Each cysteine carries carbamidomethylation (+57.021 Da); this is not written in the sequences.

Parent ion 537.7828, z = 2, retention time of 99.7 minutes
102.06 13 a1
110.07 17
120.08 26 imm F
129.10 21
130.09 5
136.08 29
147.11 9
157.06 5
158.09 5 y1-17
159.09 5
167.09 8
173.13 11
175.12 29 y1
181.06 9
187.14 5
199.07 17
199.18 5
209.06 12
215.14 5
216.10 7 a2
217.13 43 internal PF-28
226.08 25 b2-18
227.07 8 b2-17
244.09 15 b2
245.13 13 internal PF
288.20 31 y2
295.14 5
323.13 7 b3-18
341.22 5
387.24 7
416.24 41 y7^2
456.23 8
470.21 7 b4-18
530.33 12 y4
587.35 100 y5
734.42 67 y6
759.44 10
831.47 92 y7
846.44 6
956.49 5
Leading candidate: ENPFGIEIR (confidence 99%)
Formula: C48H75N13O15
Monoisotopic mass: 1073.5506 Da
Precursor mass error: +0.5 ppm
Intensity explained: 72%
Source protein: Sucrase-isomaltase, intestinal (Mgam, A0A571BF69)
Location: 2852-2860
Protein's organism: Mus musculus
Stretches of unproven order: E1-N2, I6-E7

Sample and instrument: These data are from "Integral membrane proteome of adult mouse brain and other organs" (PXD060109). The sample is from Mus musculus. Recorded for this sample: genotype: wild type; material: kidney; extract: integral membrane fraction (carbonate-extracted); time: adult. Enzyme used for proteolysis: trypsin.